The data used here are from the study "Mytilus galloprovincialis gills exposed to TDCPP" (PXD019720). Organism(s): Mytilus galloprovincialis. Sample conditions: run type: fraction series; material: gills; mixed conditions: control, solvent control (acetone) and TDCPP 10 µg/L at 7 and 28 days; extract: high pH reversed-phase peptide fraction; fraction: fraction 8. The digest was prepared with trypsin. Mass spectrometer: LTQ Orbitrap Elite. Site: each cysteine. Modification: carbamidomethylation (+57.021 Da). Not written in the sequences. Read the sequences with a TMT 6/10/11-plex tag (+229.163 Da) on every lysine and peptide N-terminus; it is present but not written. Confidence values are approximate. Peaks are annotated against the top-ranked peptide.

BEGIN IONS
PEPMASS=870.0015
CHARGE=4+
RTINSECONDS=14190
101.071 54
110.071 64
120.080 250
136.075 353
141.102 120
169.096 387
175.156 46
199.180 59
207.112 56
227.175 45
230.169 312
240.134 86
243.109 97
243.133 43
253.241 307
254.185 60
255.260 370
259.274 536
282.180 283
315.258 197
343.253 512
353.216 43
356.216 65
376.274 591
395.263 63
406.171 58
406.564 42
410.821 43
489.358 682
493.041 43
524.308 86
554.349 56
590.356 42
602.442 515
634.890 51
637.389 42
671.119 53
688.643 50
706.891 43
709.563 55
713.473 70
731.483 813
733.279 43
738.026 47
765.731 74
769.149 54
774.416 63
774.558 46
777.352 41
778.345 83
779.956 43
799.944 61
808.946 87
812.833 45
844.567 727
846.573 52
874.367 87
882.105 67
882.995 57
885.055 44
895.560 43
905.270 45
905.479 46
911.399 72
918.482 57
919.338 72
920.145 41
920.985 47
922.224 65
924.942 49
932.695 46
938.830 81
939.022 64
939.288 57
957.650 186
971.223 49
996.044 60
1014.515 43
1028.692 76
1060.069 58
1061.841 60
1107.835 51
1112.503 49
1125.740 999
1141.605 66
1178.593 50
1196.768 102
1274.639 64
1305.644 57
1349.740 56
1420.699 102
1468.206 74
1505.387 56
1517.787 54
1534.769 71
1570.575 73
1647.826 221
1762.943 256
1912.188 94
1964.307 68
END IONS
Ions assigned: 376.274 = y1, 489.358 = y2, 602.442 = y3, 731.483 = y4, 844.567 = y5, 957.650 = y6, 1028.692 = y7, 1125.740 = y8, 1196.768 = y9, 343.253 = b1, 554.349 = b4, 1762.943 = b12, 713.473 = y4-H2O, 315.258 = a1, 141.102 = int AP-CO, 169.096 = int AP, 199.180 = int IL-CO, 227.175 = int IL, 240.134 = int APA, 243.109 = int NQ, 243.133 = int LE, 282.180 = int PAI, 353.216 = int APAI, 356.216 = int ILE, 395.263 = int PAIL, 406.171 = int NQY, 524.308 = int PAILE, 637.389 = int PAILEL, 101.071 = imm. Q, 120.080 = imm. F, 136.075 = imm. Y, 230.169 = whole tag
Call: LPGGLKDQCTSFINQYAPAILELLK
Probability: 0.99
PTMs: only the fixed ones
Formula: C151[13C]12H265N34[15N]3O43S
Precursor error: +1.4 ppm
Bond coverage: 12 of 24
Species: Mytilus galloprovincialis
Precursor neutral mass: 3475.977 Da